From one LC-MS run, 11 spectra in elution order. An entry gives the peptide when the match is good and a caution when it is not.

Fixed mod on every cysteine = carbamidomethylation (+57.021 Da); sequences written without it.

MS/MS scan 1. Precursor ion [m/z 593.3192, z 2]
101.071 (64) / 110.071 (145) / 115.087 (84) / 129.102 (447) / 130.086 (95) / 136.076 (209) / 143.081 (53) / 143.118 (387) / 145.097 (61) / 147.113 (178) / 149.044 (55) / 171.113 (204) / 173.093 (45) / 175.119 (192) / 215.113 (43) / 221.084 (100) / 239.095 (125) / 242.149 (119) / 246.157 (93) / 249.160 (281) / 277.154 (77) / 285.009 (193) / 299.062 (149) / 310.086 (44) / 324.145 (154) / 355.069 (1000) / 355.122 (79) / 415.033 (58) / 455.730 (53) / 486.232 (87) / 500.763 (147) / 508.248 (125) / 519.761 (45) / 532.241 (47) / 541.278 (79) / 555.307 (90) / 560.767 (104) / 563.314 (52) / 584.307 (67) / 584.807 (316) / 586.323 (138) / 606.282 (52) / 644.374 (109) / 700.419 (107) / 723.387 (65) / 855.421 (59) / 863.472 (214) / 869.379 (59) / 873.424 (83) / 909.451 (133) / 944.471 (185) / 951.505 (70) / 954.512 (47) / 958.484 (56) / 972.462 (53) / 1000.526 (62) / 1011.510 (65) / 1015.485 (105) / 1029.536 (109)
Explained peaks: imm Q = 101.071, y(1) = 175.119, y(2)-17 = 215.113, b(4) = 486.232, precursor-18^2 = 584.307, precursor-17^2 = 584.807, y(7) = 700.419, b(8) = 855.421, b(9) = 954.512, y(9) = 958.484, b(10) = 1011.510, y(10) = 1029.536
Peptide: RAEEAGQLVGR
Certainty: fair, 80%

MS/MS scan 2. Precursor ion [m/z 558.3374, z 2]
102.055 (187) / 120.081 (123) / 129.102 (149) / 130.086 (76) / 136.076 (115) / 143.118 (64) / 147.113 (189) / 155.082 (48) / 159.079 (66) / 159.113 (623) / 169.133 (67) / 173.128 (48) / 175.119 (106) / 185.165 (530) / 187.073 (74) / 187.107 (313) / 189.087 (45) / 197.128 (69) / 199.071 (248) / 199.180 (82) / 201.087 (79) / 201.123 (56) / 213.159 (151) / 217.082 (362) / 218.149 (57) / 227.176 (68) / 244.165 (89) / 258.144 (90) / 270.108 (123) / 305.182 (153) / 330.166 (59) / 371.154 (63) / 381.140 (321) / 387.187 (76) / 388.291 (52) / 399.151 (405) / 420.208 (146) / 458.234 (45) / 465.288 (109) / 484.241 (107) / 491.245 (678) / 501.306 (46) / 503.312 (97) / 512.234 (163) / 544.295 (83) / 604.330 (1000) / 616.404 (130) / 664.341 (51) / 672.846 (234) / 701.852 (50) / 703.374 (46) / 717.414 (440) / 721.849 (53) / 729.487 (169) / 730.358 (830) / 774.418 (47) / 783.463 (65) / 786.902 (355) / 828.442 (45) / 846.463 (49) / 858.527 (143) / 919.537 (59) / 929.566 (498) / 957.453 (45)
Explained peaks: imm E = 102.055, y(1)-18 = 129.102, y(1)-17 = 130.086, y(1) = 147.113, a(2) = 159.113, b(2) = 187.107, b(3) = 258.144, b(4) = 387.187, y(3) = 388.291, y(8)^2 = 465.288, y(5) = 616.404, y(6) = 729.487, y(7) = 858.527, y(8) = 929.566
Peptide: SVAELIDKLK
Certainty: good, 95%

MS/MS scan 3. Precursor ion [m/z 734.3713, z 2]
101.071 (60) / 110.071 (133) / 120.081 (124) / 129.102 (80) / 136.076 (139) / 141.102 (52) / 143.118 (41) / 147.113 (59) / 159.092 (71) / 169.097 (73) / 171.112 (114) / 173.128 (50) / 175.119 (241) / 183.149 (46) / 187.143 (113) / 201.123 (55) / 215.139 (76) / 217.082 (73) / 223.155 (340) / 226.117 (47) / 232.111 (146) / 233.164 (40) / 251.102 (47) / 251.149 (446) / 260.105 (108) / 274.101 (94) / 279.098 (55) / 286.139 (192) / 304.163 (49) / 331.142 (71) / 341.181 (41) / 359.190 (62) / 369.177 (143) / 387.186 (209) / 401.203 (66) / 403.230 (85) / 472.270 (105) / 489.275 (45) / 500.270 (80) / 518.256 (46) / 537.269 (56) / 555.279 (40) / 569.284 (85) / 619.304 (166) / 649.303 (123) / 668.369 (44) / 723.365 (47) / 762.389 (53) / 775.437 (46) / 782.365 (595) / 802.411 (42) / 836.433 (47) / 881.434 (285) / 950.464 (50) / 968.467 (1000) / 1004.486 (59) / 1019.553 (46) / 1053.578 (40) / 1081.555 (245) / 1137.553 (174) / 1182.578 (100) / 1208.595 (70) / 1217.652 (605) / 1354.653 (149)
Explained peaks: none made
Peptide: not identified

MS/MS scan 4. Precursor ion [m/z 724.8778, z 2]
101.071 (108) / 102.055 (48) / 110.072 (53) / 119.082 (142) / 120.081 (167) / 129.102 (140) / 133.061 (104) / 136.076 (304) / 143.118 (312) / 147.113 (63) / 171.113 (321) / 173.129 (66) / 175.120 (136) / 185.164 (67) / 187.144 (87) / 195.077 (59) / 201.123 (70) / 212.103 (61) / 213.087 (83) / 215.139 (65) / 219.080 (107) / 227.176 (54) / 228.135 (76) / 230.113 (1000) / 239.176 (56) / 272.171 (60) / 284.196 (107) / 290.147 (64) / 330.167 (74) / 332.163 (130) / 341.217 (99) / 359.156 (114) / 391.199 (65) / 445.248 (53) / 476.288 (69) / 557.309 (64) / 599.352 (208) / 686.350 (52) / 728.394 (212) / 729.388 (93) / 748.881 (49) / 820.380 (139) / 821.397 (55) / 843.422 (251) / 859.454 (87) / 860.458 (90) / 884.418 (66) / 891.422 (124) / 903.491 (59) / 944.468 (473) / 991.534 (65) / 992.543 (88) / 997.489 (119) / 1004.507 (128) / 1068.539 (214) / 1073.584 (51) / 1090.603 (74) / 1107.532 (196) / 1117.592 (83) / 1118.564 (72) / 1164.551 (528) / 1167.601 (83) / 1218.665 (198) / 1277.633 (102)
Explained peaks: imm Q = 101.071, imm F = 120.081, y(1)-18 = 129.102, y(1) = 147.113, b(2) = 219.080, b(3) = 332.163, b(4) = 445.248, y(7) = 820.380, y(8) = 891.422, y(9) = 1004.507, y(10) = 1117.592
Peptide: M(+15.99)ALLLAPDDAQFK
Certainty: good, 90%

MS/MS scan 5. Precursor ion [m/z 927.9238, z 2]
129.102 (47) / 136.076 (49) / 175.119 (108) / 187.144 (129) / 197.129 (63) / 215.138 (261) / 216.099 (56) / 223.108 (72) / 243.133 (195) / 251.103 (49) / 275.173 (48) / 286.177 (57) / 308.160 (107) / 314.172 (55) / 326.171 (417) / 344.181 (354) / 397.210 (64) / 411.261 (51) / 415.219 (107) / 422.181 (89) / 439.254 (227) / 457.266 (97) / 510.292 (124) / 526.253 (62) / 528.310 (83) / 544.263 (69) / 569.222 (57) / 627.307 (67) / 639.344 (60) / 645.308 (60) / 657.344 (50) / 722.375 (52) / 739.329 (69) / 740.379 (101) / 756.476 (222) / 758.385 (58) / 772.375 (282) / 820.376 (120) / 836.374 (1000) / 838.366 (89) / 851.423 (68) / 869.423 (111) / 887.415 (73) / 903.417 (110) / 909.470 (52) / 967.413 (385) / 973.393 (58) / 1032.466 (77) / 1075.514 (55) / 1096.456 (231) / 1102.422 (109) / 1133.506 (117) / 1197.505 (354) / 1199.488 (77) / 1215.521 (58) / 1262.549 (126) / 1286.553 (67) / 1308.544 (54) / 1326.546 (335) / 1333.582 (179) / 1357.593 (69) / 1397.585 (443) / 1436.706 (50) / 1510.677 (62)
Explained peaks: none made
Peptide: no confident match
Part of the spectrum fits: EITIAETEMPGLM(+15.99)SCR, charge 2, m/z 927.43; its peaks: y(1) = 175.119, b(2) = 243.133, b(3) = 344.181, y(3) = 422.181, b(4) = 457.266, b(6) = 657.344, y(7) = 836.374, y(8) = 967.413, y(9) = 1096.456, y(10) = 1197.505, y(11) = 1326.546, y(12) = 1397.585, y(13) = 1510.677

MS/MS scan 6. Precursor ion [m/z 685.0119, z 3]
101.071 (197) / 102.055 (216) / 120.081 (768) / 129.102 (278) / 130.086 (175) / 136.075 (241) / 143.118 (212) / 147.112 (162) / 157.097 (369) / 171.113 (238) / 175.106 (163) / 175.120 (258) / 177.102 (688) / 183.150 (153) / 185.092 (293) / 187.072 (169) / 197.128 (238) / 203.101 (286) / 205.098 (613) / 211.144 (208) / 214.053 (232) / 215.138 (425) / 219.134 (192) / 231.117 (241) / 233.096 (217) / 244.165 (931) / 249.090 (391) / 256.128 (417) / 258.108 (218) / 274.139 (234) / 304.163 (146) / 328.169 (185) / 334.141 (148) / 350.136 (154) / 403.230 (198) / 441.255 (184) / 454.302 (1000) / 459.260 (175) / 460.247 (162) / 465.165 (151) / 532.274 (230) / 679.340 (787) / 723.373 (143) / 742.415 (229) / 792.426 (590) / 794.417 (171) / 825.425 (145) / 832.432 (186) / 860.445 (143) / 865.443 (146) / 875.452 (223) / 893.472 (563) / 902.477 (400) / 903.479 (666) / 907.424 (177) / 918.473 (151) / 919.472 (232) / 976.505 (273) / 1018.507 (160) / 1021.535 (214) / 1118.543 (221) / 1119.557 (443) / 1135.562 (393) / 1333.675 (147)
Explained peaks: imm Q = 101.071, imm E = 102.055, imm F = 120.081, a(2) = 175.106, y(1) = 175.120, b(2)-18 = 185.092, b(2) = 203.101, b(3)-18 = 256.128, b(3) = 274.139, y(2) = 304.163, y(3) = 403.230, b(5) = 460.247, y(4) = 532.274, y(5) = 679.340, y(6) = 792.426, y(7)-18 = 875.452, y(7) = 893.472, y(8) = 1021.535, y(9)-17 = 1118.543, y(9) = 1135.562
Peptide: TTAVSDAGLTNQTLFEVER via the M+1 peak
Certainty: good, 90%

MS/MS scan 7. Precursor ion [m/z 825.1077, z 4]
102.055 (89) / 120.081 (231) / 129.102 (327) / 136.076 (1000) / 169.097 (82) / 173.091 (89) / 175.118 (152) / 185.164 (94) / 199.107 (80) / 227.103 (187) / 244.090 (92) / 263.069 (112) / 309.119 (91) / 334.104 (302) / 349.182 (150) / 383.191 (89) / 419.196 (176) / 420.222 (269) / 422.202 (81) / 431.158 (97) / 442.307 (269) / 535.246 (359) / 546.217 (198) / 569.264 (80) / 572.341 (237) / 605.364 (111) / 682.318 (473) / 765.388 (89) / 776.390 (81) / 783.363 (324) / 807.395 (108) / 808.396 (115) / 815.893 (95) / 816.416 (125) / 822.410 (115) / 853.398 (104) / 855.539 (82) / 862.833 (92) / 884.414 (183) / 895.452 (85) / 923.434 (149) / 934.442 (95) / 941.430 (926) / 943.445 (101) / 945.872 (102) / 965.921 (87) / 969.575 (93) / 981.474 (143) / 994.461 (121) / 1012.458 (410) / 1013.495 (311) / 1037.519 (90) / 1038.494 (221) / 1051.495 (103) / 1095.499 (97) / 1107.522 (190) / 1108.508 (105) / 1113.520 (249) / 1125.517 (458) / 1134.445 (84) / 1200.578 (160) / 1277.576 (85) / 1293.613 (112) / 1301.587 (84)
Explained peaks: none made
Peptide: no peptide assigned

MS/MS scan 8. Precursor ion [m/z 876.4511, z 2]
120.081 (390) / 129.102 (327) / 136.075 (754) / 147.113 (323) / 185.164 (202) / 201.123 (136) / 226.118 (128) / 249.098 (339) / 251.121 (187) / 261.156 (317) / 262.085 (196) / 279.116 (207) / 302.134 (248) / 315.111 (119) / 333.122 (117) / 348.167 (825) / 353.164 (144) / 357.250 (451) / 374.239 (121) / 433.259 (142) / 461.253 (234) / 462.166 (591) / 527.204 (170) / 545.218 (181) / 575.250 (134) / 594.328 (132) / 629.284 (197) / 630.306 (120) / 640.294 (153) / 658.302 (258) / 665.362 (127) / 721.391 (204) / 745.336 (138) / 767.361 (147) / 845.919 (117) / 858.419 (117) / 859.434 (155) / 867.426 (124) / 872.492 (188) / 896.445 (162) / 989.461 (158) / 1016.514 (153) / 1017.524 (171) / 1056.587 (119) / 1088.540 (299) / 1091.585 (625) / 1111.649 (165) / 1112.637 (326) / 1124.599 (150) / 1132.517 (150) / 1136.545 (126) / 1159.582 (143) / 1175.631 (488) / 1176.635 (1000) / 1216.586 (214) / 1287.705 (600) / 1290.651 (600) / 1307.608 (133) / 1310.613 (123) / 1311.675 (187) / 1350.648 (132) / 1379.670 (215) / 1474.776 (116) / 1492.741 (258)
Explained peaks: none made
Peptide: not identified
Part of the spectrum fits: LREDDFAAAVAGYLNK, charge 2, m/z 876.96; its peaks: y(1) = 147.113, y(2) = 261.156, y(3) = 374.239, y(5) = 594.328, y(6) = 665.362, b(10) = 1088.540, b(11) = 1159.582, b(14) = 1492.741

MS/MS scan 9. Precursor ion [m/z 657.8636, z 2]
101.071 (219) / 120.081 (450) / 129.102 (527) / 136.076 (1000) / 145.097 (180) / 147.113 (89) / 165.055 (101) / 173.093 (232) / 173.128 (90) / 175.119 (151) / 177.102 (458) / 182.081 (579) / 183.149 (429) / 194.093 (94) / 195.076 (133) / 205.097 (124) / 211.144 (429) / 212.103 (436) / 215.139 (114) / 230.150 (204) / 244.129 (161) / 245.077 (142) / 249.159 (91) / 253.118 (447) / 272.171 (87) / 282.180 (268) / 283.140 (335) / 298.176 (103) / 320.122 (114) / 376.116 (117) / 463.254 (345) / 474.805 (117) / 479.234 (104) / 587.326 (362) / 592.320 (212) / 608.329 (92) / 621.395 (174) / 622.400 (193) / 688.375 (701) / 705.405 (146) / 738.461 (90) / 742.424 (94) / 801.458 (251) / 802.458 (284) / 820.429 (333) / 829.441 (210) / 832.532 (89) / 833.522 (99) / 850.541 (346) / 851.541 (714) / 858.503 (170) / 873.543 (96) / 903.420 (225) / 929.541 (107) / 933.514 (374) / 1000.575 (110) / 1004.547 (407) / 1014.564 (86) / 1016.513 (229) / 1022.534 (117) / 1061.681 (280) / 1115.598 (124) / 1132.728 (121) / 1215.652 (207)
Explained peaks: none made
Peptide: none found

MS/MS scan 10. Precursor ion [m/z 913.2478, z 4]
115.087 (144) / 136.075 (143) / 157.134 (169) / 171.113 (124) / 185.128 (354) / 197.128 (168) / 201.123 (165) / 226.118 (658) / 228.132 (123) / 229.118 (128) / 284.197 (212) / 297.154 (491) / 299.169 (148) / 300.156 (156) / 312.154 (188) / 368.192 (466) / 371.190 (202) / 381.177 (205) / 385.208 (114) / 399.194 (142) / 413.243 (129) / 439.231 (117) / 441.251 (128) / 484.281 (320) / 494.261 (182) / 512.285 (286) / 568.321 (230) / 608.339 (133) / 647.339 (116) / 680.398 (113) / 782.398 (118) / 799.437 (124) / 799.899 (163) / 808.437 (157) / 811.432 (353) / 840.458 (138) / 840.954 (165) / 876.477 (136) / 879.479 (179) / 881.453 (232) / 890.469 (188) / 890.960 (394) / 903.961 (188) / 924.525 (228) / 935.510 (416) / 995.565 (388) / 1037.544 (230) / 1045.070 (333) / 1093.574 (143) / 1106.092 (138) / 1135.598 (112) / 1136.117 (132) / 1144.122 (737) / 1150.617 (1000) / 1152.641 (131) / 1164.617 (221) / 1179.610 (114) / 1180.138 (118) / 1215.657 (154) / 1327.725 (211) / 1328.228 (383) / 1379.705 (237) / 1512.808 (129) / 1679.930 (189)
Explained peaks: none made
Peptide: no confident match

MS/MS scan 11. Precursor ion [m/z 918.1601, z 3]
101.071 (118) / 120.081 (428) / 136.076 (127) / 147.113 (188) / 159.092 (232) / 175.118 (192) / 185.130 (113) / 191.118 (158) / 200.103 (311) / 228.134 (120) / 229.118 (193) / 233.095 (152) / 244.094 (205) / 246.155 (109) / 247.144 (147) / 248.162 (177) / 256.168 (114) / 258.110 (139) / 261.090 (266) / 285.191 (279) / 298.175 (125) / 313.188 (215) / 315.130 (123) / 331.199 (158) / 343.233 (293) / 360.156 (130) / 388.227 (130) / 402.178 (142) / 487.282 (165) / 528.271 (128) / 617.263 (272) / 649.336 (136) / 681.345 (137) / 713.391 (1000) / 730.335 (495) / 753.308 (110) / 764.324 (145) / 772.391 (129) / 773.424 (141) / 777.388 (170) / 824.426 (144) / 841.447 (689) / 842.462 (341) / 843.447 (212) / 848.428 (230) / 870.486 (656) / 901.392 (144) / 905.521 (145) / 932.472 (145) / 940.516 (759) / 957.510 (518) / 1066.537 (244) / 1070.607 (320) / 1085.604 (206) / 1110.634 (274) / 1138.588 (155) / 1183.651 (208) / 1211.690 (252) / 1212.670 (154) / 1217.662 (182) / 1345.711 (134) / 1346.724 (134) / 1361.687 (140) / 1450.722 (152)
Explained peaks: none made
Peptide: unidentified
Part of the spectrum fits: EMVEQFISPPWFPVK, charge 2, m/z 917.47; its peaks: y(1) = 147.113, b(2) = 261.090, y(3) = 343.233, b(3) = 360.156, b(5) = 617.263, b(6) = 764.324, y(7) = 870.486, y(9) = 1070.607

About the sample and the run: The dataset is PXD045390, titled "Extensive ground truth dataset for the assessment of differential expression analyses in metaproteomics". FASP (pure cultures, matrix 1) or S-Trap (matrices 2, 3) lysis and tryptic digestion, C18 desalting; peptides mixed at defined ratios; 1 µg on 75 cm C18 nanoLC, 140 min gradient, Orbitrap Exploris 480 DDA top15. Protease: trypsin. Fragmentation: HCD; instrument: Orbitrap Exploris 480.